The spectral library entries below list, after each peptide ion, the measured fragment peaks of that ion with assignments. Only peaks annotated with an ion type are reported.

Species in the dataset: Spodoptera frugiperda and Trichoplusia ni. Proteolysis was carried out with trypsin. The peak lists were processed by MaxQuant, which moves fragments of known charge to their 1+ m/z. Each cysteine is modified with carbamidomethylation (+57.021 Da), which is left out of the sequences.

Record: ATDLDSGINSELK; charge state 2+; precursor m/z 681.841
	129.1018 : 111 (y(1)-H2O)
	145.0974 : 109 (a(2))
	173.0926 : 148 (b(2))
	270.1090 : 400 (b(3)-H2O)
	288.1205 : 431 (b(3))
	590.3110 : 346 (y(5))
	760.4153 : 202 (y(7))
	847.4433 : 766 (y(8))
	944.4646 : 154 (y(9)-H2O)
	962.4749 : 999 (y(9))
	1075.5536 : 199 (y(10))
	1190.5951 : 442 (y(11))
Confidence: very strong, 99%

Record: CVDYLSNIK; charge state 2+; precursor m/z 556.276
	129.1024 : 117 (y(1)-H2O)
	130.0864 : 72 (y(1)-NH3)
	133.0431 : 241 (a(1))
	136.0757 : 172 (imm(Y))
	147.1128 : 124 (y(1))
	232.1115 : 999 (a(2))
	260.1065 : 87 (b(2))
	260.1969 : 80 (y(2))
	297.1559 : 30 (int(LSN-H2O))
	315.1664 : 69 (int(LSN))
	357.2131 : 37 (y(3)-NH3)
	374.2411 : 63 (y(3))
	375.1327 : 85 (b(3))
	392.1820 : 104 (int(DYL))
	444.2446 : 35 (y(4)-NH3)
	461.2706 : 171 (y(4))
	574.3566 : 84 (y(5))
	737.4210 : 84 (y(6))
	852.4457 : 202 (y(7))
Confidence: very strong, 99%

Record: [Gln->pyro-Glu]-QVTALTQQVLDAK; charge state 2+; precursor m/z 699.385
	129.1025 : 50 (y(1)-H2O)
	130.0865 : 40 (y(1)-NH3)
	145.0979 : 32 (int(TA-CO))
	147.1131 : 92 (y(1))
	173.0921 : 44 (int(TA))
	183.1139 : 30 (a(2))
	211.1072 : 26 (b(2))
	215.1390 : 34 (int(LT))
	218.1503 : 176 (y(2))
	230.1137 : 62 (int(TQ))
	257.1249 : 28 (int(QQ))
	284.1606 : 29 (a(3))
	286.1755 : 31 (int(TAL))
	294.1454 : 296 (b(3)-H2O)
	312.1558 : 413 (b(3))
	333.1771 : 207 (y(3))
	355.1972 : 112 (a(4))
	358.1716 : 84 (int(TQQ))
	365.1822 : 437 (b(4)-H2O)
	383.1930 : 499 (b(4))
	446.2614 : 227 (y(4))
	456.2439 : 27 (int(QVLD))
	457.2392 : 81 (int(TQQV))
	468.2814 : 28 (a(5))
	471.2561 : 29 (int(LTQQ))
	496.2776 : 97 (b(5))
	545.3317 : 157 (y(5))
	579.3130 : 67 (b(6)-H2O)
	597.3249 : 119 (b(6))
	655.3793 : 38 (y(6)-H2O)
	656.3641 : 68 (y(6)-NH3)
	673.3898 : 172 (y(6))
	783.4363 : 52 (y(7)-H2O)
	784.4224 : 128 (y(7)-NH3)
	801.4476 : 231 (y(7))
	835.4357 : 34 (b(8)-H2O)
	885.4716 : 42 (y(8)-NH3)
	902.4954 : 999 (y(8))
	997.5657 : 127 (y(9)-H2O)
	1015.5801 : 375 (y(9))
	1086.6173 : 77 (y(10))
Confidence: very strong, 99%